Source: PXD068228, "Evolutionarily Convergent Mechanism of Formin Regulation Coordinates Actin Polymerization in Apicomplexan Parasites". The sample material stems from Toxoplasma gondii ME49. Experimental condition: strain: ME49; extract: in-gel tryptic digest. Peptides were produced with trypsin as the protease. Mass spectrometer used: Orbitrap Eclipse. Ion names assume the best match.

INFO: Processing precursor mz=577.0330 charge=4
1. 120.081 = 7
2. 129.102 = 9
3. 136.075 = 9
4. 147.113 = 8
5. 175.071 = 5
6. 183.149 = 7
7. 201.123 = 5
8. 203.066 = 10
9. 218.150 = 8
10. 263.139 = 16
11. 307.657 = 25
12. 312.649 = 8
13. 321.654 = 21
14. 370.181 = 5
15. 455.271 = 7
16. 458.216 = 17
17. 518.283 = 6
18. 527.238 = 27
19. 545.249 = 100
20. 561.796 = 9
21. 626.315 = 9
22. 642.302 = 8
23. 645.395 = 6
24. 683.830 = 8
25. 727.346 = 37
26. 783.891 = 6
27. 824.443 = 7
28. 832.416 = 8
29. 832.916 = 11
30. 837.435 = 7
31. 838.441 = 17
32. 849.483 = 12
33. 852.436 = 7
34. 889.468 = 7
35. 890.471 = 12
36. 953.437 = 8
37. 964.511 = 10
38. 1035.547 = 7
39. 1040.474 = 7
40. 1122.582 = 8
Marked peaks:
147.113 y(1)
218.150 y(2)
645.395 y(6)
849.483 y(8)
964.511 y(9)
1035.547 y(10)
518.283 y(10)²⁺
1122.582 y(11)
561.796 y(11)²⁺
626.315 y(12)²⁺
683.830 y(13)²⁺
727.346 y(14)²⁺
783.891 y(15)²⁺
832.416 y(16)²⁺
458.216 b(3)
545.249 b(4)
642.302 b(5)
321.654 b(5)²⁺
370.181 b(6)²⁺
852.436 b(7)
129.102 y(1)-H2O
201.123 y(2)-NH3
527.238 b(4)-H2O
312.649 b(5)-H2O²⁺
824.443 a(7)
175.071 internal DS-CO
203.066 internal DS
120.081 immonium F
832.916 y(16)²⁺+i
Putative peptide: RWDSPPISDESADGFKAEVAK
Posterior probability: 0.99
Mods: none; Elemental formula: C101H153N27O35; Calculated monoisotopic mass: 2304.1022 Da; Error: +0.3 ppm; Share of listed intensity explained: 76%; Cleavages seen: 14 of 20; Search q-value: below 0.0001; Taxon: Toxoplasma gondii; Neutral mass: 2304.103 Da; Residues whose order the peaks leave open: R1-D3, G14-F15, K16-V19